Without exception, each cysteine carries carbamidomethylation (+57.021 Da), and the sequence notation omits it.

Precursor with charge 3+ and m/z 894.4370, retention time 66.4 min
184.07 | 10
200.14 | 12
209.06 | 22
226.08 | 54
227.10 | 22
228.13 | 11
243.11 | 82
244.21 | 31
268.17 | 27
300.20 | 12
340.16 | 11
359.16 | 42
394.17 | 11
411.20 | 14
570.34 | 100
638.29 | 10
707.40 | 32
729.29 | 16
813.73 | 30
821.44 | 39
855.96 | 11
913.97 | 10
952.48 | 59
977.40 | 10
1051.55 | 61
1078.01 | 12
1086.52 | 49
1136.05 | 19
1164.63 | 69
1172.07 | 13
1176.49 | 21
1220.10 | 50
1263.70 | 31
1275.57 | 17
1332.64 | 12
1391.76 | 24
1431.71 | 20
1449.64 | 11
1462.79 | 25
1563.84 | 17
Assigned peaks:
570.34 y5
707.40 y6
821.44 y7
952.48 y8
1051.55 y9
1164.63 y10
1263.70 y11
1391.76 y12
1462.79 y13
1563.84 y14
855.96 y15++
1086.52 y19++
1136.05 y20++
1220.10 y22++
813.73 y22+++
243.11 b2
340.16 b3
411.20 b4
1078.01 y19-NH3++
226.08 b2-NH3
394.17 b4-NH3
200.14 int(QV-CO)
228.13 int(QV)
268.17 int(PAV)
Call: NQPAVGCEDFTAQVIVMNHPGQIR
Confidence: very strong, 99%
Modifications: only the fixed ones | Precursor mass error: +1.6 ppm | Backbone bonds with an ion: 15 of 23 | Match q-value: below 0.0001 | Precursor neutral mass: 2680.289 Da

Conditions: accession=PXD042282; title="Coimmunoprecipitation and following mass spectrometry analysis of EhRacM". Source species: Entamoeba histolytica HM-1:IMSS. Conditions of this sample: strain: HM-1:IMSS; material: trophozoites; genotype: empty vector (pEhEx-HA mock); treatment: DSP crosslinking; medium: BIS medium; extract: anti-HA co-immunoprecipitation eluate. Proteins were subjected to digestion with trypsin. The instrument used was Orbitrap Fusion Lumos.